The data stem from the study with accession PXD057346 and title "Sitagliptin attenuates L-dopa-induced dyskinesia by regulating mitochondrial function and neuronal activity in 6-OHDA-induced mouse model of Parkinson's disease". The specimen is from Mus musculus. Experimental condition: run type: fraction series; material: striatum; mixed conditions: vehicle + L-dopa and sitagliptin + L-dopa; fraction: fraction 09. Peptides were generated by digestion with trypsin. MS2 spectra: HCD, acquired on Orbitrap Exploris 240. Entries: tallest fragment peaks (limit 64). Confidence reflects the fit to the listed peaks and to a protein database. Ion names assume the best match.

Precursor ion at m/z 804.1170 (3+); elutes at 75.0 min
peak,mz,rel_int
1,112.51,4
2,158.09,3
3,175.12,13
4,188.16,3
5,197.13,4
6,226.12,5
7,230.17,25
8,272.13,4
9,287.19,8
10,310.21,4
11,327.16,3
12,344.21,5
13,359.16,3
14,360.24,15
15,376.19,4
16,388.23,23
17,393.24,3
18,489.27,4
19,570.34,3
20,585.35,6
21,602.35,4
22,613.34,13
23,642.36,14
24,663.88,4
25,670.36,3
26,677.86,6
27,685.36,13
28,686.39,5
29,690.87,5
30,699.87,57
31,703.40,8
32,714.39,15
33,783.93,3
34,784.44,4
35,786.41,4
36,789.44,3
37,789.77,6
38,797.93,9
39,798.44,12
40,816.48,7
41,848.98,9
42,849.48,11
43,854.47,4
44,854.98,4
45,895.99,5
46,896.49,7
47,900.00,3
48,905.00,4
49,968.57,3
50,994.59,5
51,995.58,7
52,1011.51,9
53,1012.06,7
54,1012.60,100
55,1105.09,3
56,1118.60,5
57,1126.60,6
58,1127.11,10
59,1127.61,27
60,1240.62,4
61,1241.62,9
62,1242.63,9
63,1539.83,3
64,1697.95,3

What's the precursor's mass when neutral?
Evaluating 3 × (m/z − 1.00728) gives 2409.329 Da.

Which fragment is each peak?
  175.12 y1 +R
  376.19 y3 +SN
  489.27 y4 +L
  602.35 y5 +L
  703.40 y6 +T
  816.48 y7 +L
  1012.60 y9 +PV
  1127.61 y10 +D
  848.98 y13²⁺ +PK(+229.16)D
  1012.06 y16²⁺ +PQT
  287.19 b1 +(+229.16)-G
  388.23 b2 +T
  613.34 b4 +PQ
  714.39 b5 +T
  642.36 b8²⁺ +PK(+229.16)D
  699.87 b9²⁺ +D
  797.93 b11²⁺ +PV
  854.47 b12²⁺ +L
  905.00 b13²⁺ +T
  158.09 y1-NH3
  272.13 y2-NH3
  359.16 y3-NH3
  994.59 y9-H2O
  995.58 y9-NH3
  690.87 b9-H2O²⁺
  895.99 b13-H2O²⁺
  360.24 a2
  585.35 a4
  686.39 a5
  798.44 prec-NH3³⁺
  197.13 internal PV
  226.12 internal PQ
  310.21 internal PVL
  327.16 internal TPQ
  570.34 internal PK(+229.16)D
  685.36 internal PK(+229.16)DD
  896.49 internal PQTPK(+229.16)D
  230.17 whole tag
  849.48 y13²⁺ iso1
  854.98 b12²⁺ iso1

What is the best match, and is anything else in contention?
(+229.16)-GTPQTPK(+229.16)DDPVLTLLSNR
Certainty: 99%
Other possibilities: nothing close

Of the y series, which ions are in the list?
y1, y3, y4, y5, y6, y7, y9, y10, y13 and y16.

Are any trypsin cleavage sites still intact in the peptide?
1, after K7.

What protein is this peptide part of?
Metal transporter CNNM1 (Cnnm1, Q0GA42), residues 820 to 837.

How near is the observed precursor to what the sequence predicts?
Against the calculated m/z of 804.1284, the error is -14.2 ppm.